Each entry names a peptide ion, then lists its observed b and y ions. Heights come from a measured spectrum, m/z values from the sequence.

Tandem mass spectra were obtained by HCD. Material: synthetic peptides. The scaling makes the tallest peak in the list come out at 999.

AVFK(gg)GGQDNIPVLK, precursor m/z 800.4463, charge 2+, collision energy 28
147.1128 90 y1
171.1128 80 b2
260.1969 180 y2
318.1812 40 b3
359.2653 30 y3
456.3181 999 y4
560.3191 180 b4
569.4021 50 y5
617.3406 40 b5
621.3173 20 b11++
641.8593 300 y11++
670.8515 10 b12++
674.3621 20 b6
683.4450 70 y6
715.3936 669 y12++
764.9277 20 y13++
798.4720 80 y7
802.4206 40 b7
917.4476 30 b8
926.5306 50 y8
983.5520 160 y9
1031.4905 50 b9
1040.5735 939 y10
1144.5746 270 b10
1241.6273 20 b11
1282.7114 110 y11
1340.6957 50 b12
1429.7798 60 y12
1453.7798 20 b13

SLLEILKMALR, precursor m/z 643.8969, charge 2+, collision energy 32
175.1190 500 y1
201.1234 899 b2
314.2074 400 b3
359.2401 200 y3
422.7755 200 y7++
443.2500 599 b4
487.2968 300 y8++
490.2806 500 y4
543.8388 899 y9++
556.3341 200 b5
600.3809 200 y10++
618.3755 699 y5
731.4597 999 y6
844.5437 699 y7
973.5863 699 y8
1086.6704 400 y9

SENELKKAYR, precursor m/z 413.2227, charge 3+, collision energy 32
175.1190 360 y1
217.0819 250 b2
269.1608 50 y4++
333.2083 140 y5++
338.1823 180 y2
389.7503 210 y6++
409.2194 669 y3
454.2716 150 y7++
511.2931 669 y8++
537.3143 999 y4
575.8144 200 y9++
665.4093 589 y5
778.4934 350 y6
907.5359 80 y7

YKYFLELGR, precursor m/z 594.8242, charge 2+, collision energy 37
175.1190 80 y1
232.1404 40 y2
292.1656 160 b2
345.2245 170 y3
455.2289 110 b3
474.2671 110 y4
513.2925 40 y8++
587.3511 210 y5
602.2973 10 b4
734.4196 480 y6
897.4828 999 y7
1025.5779 30 y8

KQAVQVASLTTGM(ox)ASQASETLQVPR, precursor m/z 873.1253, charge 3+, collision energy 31
175.1190 170 y1
257.1608 40 b2
272.1717 999 y2
328.1979 60 b3
363.2189 30 b7++
371.2401 400 y3
427.2664 90 b4
499.2987 240 y4
513.8007 20 b10++
555.3250 140 b5
592.8353 30 b12++
612.3828 160 y5
654.3933 250 b6
666.3530 70 b13++
701.8716 40 b14++
713.4304 340 y6
725.4304 170 b7
745.3876 40 b15++
812.4625 130 b8
842.4730 240 y7
844.9354 70 b17++
888.4515 30 b18++
925.5466 180 b9
929.5051 909 y8
1000.5422 709 y9
1026.5942 120 b10
1127.6418 70 b11
1128.6007 340 y10
1184.6633 100 b12
1215.6328 400 y11
1286.6699 160 y12
1331.6987 50 b13
1402.7358 30 b14
1489.7679 20 b15
1490.7268 60 y14